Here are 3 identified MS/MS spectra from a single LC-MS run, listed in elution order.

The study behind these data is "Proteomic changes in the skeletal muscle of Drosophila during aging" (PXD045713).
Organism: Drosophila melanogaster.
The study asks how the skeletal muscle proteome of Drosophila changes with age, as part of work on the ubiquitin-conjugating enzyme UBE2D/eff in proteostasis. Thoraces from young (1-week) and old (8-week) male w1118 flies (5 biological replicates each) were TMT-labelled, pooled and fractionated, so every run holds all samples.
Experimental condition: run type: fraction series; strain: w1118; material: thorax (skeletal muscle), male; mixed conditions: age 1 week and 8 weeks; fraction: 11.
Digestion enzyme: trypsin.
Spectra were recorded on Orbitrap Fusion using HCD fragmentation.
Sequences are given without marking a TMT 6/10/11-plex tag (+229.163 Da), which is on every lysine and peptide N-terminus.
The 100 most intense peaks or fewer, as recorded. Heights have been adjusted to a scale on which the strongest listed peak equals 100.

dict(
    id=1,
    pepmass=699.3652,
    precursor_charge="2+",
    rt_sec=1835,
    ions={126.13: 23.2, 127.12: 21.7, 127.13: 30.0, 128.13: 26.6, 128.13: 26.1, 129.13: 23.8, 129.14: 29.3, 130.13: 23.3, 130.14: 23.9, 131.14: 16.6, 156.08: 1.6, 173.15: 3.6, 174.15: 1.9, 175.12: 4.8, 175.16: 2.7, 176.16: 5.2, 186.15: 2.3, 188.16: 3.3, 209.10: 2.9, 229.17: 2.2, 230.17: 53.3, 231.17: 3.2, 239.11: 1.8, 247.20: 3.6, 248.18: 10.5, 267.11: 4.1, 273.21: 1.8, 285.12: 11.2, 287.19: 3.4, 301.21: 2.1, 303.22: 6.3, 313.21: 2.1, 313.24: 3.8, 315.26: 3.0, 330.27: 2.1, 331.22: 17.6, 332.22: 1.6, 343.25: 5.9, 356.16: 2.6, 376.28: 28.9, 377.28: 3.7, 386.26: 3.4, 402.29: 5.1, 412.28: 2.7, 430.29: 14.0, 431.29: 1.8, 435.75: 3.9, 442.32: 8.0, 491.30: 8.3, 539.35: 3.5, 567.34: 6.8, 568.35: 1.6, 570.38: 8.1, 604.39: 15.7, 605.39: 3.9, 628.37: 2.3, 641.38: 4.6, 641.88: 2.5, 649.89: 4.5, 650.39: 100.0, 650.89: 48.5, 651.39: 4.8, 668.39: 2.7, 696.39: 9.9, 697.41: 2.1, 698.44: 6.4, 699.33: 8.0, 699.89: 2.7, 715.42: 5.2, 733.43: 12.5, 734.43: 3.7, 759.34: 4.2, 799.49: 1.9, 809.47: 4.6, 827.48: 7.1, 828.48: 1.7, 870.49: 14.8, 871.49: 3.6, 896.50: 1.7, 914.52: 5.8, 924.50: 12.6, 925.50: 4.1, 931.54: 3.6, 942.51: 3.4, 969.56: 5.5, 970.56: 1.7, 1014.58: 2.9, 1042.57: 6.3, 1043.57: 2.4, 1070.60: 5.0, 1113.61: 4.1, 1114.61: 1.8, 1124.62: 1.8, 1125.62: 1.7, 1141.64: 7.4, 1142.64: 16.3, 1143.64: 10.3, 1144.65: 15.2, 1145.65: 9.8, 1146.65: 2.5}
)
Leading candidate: LVQQESQAHE (very likely, 90%)
Elemental formula: C56[13C]4H97N16[15N]O21
Precursor mass error: +0.6 ppm
Bond coverage: 7 of 9
Assignments: {"230.17": "intact tag", "127.13": "tag reporter", "129.14": "tag reporter", "128.13": "tag reporter", "128.13": "tag reporter", "130.14": "tag reporter", "129.13": "tag reporter", "130.13": "tag reporter", "126.13": "tag reporter", "127.12": "tag reporter", "131.14": "tag reporter", "285.12": "y2", "570.38": "b3", "442.32": "b2", "827.48": "b5", "1042.57": "b7", "343.25": "b1", "914.52": "b6", "809.47": "b5-H2O", "1113.61": "b8", "267.11": "y2-H2O", "231.17": "intact tag iso1", "315.26": "a1", "1014.58": "a7", "356.16": "y3", "1043.57": "b7 iso1", "799.49": "a5", "1114.61": "b8 iso1", "896.50": "b6-H2O", "828.48": "b5 iso1"}

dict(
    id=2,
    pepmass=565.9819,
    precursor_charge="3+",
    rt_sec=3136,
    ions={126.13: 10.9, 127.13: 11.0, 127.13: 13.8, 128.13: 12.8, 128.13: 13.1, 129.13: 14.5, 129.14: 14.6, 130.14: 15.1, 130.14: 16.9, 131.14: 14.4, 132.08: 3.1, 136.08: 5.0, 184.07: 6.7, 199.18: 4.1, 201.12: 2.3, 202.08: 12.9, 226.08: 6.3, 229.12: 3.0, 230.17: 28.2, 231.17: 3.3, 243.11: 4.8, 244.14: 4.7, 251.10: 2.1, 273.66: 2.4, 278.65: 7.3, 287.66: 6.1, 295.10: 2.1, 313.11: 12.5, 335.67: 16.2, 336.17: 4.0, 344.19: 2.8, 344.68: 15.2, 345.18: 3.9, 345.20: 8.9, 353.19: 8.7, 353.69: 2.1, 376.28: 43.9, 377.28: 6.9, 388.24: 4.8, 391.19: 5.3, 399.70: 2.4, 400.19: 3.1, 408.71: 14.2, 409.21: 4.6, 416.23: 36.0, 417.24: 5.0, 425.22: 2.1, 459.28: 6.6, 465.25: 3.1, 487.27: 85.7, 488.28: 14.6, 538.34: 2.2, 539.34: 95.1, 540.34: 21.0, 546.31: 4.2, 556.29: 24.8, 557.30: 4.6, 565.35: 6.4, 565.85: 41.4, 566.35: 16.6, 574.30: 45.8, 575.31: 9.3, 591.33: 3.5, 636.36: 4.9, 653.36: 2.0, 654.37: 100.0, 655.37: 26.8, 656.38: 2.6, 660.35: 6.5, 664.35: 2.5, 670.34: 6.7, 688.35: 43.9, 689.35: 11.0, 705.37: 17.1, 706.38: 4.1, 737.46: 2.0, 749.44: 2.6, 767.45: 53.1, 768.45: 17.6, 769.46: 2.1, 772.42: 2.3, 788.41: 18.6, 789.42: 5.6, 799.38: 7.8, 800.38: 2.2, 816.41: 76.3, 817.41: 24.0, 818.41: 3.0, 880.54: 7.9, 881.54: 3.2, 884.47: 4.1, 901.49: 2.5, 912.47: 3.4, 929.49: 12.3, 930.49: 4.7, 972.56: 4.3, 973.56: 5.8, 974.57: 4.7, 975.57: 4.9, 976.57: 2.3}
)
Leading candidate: DAASNQLIDYK (near certain, 99%)
Elemental formula: C69[13C]8H124N16[15N]2O24
Precursor mass error: -0.4 ppm
Bond coverage: 10 of 10
Assignments: {"654.37": "y3", "539.34": "y2", "487.27": "b3", "816.41": "b6", "767.45": "y4", "574.30": "b4", "376.28": "y1", "688.35": "b5", "416.23": "b2", "230.17": "intact tag", "655.37": "y3 iso1", "556.29": "b4-H2O", "817.41": "b6 iso1", "540.34": "y2 iso1", "788.41": "a6", "768.45": "y4 iso1", "130.14": "tag reporter", "130.14": "tag reporter", "129.14": "tag reporter", "488.28": "b3 iso1", "129.13": "tag reporter", "131.14": "tag reporter", "127.13": "tag reporter", "128.13": "tag reporter", "202.08": "internal SN", "128.13": "tag reporter", "929.49": "b7", "127.13": "tag reporter", "689.35": "b5 iso1", "126.13": "tag reporter", "575.31": "b4 iso1", "345.20": "b1", "880.54": "y5", "799.38": "b6-NH3", "377.28": "y1 iso1", "670.34": "b5-H2O", "184.07": "internal SN-H2O", "459.28": "a3", "660.35": "a5", "789.42": "a6 iso1", "417.24": "b2 iso1", "136.08": "immonium Y", "636.36": "y3-H2O", "243.11": "internal NQ", "388.24": "a2", "930.49": "b7 iso1", "557.30": "b4-H2O iso1", "546.31": "a4", "912.47": "b7-NH3", "231.17": "intact tag iso1", "881.54": "y5 iso1", "229.12": "internal ID", "818.41": "b6 iso2", "749.44": "y4-H2O", "656.38": "y3 iso2", "201.12": "internal ID-CO", "800.38": "b6-NH3 iso1", "769.46": "y4 iso2"}

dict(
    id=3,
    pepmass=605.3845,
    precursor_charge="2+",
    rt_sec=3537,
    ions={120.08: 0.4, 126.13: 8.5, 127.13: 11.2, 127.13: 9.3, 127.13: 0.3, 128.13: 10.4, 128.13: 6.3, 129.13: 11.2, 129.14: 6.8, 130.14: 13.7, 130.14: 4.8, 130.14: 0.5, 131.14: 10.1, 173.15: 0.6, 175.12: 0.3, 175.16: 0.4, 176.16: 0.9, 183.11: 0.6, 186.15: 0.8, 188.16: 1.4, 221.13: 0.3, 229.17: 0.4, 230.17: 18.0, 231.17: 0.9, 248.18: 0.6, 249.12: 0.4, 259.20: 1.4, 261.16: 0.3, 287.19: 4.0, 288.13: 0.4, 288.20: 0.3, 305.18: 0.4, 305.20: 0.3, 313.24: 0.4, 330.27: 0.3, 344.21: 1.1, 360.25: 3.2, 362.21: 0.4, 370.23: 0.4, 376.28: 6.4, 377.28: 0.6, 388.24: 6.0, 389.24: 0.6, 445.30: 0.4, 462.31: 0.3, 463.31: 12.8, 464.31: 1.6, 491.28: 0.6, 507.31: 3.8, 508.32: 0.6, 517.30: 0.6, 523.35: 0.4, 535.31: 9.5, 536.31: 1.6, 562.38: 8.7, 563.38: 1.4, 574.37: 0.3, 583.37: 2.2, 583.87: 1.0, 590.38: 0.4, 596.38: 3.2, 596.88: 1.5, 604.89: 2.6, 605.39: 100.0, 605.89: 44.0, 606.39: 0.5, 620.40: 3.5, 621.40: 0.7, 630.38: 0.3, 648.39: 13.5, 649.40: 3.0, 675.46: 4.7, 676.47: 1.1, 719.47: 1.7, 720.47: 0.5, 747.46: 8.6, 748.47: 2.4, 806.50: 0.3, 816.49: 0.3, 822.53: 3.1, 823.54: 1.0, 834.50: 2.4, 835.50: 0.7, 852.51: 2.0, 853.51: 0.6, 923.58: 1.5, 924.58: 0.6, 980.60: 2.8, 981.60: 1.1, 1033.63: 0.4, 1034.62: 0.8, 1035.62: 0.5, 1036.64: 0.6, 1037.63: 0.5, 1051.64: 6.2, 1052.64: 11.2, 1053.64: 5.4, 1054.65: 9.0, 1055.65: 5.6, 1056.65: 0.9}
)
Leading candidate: GTFLVSK (near certain, 99%)
Elemental formula: C51[13C]8H98N10[15N]2O14
Precursor mass error: +0.8 ppm
Bond coverage: 6 of 6
Assignments: {"605.39": "parent(2+)", "605.89": "parent(2+) iso1", "230.17": "intact tag", "130.14": "tag reporter", "648.39": "b4", "463.31": "y2", "129.13": "tag reporter", "127.13": "tag reporter", "128.13": "tag reporter", "131.14": "tag reporter", "535.31": "b3", "127.13": "tag reporter", "562.38": "y3", "747.46": "b5", "126.13": "tag reporter", "129.14": "tag reporter", "376.28": "y1", "128.13": "tag reporter", "388.24": "b2", "130.14": "tag reporter", "675.46": "y4", "287.19": "b1", "507.31": "a3", "620.40": "a4", "360.25": "a2", "596.38": "parent-H2O(2+)", "822.53": "y5", "649.40": "b4 iso1", "834.50": "b6", "748.47": "b5 iso1", "719.47": "a5", "536.31": "b3 iso1", "464.31": "y2 iso1", "923.58": "y6", "596.88": "parent-H2O(2+) iso1", "563.38": "y3 iso1", "259.20": "a1", "676.47": "y4 iso1", "823.54": "y5 iso1", "231.17": "intact tag iso1", "621.40": "a4 iso1", "835.50": "b6 iso1", "377.28": "y1 iso1", "517.30": "b3-H2O", "508.32": "a3 iso1", "389.24": "b2 iso1", "924.58": "y6 iso1", "130.14": "tag reporter", "606.39": "parent(2+) iso2", "720.47": "a5 iso1", "249.12": "internal TF", "445.30": "y2-H2O", "370.23": "b2-H2O", "362.21": "internal TFL", "120.08": "immonium F", "806.50": "a6", "816.49": "b6-H2O", "261.16": "internal FL", "221.13": "internal TF-CO", "127.13": "tag reporter", "630.38": "b4-H2O"}